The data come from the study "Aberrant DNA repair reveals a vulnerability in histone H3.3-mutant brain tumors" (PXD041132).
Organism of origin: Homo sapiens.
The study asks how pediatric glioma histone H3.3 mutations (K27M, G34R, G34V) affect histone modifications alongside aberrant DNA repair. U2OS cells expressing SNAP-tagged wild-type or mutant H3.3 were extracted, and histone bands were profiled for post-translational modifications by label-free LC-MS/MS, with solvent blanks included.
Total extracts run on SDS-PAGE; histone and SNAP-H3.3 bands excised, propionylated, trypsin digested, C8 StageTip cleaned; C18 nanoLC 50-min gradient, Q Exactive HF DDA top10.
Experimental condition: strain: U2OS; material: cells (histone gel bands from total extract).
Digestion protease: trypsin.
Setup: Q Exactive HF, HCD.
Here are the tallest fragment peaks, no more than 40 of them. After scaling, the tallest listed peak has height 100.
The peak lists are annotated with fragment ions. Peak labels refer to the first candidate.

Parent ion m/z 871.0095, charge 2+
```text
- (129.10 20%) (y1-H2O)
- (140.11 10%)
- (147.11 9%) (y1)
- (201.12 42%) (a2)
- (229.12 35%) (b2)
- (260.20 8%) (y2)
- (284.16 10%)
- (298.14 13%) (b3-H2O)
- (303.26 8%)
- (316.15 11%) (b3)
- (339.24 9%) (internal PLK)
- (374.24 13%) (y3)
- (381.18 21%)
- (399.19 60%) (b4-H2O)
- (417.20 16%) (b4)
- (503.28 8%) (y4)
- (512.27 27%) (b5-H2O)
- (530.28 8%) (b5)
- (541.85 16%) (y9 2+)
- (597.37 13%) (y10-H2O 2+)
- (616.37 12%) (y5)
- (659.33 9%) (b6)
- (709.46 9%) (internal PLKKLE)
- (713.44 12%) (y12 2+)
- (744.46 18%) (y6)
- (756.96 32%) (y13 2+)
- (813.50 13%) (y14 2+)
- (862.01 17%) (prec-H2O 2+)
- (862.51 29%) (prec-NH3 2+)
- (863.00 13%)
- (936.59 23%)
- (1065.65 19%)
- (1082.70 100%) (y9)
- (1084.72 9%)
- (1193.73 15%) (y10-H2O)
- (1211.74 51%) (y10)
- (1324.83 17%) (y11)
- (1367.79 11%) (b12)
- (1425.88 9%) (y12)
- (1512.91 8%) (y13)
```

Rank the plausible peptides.
DLSTIEPLKKLENLK, probability 99%

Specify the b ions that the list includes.
b2, b3, b4, b5, b6 and b12.

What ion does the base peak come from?
Assignment for m/z 1082.70: y9, i.e. the last 9 residues (PLKKLENLK), charge 1+.